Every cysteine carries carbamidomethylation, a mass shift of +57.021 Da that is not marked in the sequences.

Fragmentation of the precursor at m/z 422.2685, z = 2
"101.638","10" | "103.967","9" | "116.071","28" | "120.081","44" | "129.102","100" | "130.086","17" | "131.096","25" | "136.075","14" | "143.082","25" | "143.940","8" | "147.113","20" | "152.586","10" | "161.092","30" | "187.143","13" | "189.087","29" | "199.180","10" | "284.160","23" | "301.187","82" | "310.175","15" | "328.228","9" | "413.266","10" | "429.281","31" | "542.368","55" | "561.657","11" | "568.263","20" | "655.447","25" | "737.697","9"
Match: STIIKPGK (99%)
Share of listed intensity explained: 63% | Backbone bonds with an ion: 5 of 7 | Source protein: Uncharacterized protein (LOC112273588, A9TJ15) | Species: Physcomitrium patens | Observed mass: 842.522 Da | Cleavage: one end was not made by the enzyme
Peak identities: 129.102: y1-18 | 130.086: y1-17 | 147.113: y1 | 161.092: a2 | 189.087: b2 | 284.160: b3-18 | 301.187: y3 | 328.228: y6(2+) | 413.266: precursor-18(2+) | 429.281: y4 | 542.368: y5 | 655.447: y6

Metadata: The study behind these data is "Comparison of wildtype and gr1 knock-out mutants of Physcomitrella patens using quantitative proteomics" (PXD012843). Species: Physcomitrium patens. Sample details: material: protonema; treatment: high light; time: 1 h; mixed genotypes: wild type background (plastid roGFP2 sensor line) and gr1 knockout. Proteins were cut into peptides with trypsin. Mass spectrometer Q Exactive, fragmentation HCD.